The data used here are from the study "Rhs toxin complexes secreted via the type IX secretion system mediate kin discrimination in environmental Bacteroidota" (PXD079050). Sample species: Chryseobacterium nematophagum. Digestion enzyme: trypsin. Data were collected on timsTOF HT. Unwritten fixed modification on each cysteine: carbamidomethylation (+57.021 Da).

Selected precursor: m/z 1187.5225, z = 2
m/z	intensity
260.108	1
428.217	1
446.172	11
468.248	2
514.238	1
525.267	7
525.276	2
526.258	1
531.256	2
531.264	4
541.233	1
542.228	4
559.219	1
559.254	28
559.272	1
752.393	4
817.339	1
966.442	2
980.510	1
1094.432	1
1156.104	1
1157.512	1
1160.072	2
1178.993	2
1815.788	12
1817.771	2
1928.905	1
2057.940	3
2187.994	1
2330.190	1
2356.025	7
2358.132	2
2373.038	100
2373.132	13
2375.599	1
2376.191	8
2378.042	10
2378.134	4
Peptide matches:
- ADMQIPCDYNGEDINIGFSSK: probable
Molecular formula: C100H152N26O37S2; Calculated mass: 2373.0253 Da; Precursor error: +2.2 ppm; Measured neutral mass: 2373.030 Da; Order taken from the database: A1-D2, M3-Q4, P6-Y9, N10-E12, D13-I14, N15-I16, F18-K21
Identified fragments: [(559.254, "b5+"), (1815.788, "y16+"), (446.172, "b4+"), (525.267, "y5+"), (531.264, "a5+"), (752.393, "y7+"), (542.228, "b5-NH3+"), (1178.993, "prec-NH3++"), (468.248, "y4+"), (1928.905, "y17+"), (2187.994, "y19+"), (1094.432, "b9+"), (980.510, "y9+")]